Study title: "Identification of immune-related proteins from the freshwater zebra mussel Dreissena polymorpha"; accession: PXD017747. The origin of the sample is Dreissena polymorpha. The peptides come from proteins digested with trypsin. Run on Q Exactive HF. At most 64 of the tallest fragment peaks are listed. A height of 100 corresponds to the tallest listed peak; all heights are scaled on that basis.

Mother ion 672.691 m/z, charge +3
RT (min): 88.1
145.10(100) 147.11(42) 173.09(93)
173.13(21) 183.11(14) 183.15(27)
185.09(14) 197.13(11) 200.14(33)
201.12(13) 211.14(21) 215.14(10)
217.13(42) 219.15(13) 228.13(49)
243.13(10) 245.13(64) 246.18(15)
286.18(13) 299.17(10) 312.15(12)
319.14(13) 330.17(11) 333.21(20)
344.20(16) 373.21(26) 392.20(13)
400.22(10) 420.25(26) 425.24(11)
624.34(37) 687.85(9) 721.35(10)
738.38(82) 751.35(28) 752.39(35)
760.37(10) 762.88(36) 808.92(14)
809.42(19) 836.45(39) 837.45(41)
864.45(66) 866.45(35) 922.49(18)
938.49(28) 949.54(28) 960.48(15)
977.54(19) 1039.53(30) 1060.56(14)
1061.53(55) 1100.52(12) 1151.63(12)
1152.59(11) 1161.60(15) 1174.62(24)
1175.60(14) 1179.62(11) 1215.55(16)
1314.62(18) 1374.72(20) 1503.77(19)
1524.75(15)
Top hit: TALNIESLITTVNGFSSVK with a sodium ion in place of a proton (+21.982 Da) (unlocalised) (confidence 90%)
Protein's organism: Dreissena polymorpha
Observed mass: 2015.051 Da
Ion assignments:
147.11,y1+
246.18,y2+
333.21,y3+
420.25,y4+
624.34,y6+
738.38,y7+
837.45,y8+
938.49,y9+
1039.53,y10+
1503.77,y14+
752.39,y14++
808.92,y15++
922.49,y17++
173.09,b2+
286.18,b3+
400.22,b4+
751.35,b7+
864.45,b8+
977.54,b9+
1179.62,b11+
721.35,y7-NH3+
960.48,b9-NH3+
1060.56,b10-H2O+
1161.60,b11-H2O+
1374.72,b13-H2O+
145.10,a2+
836.45,a8+
949.54,a9+
1151.63,a11+
173.13,int SL-CO
183.11,int SL-H2O
197.13,int IT-H2O
200.14,int LN-CO
201.12,int SL
215.14,int IT
228.13,int LN
299.17,int ALN
319.14,int NGF
809.42,y15++ iso1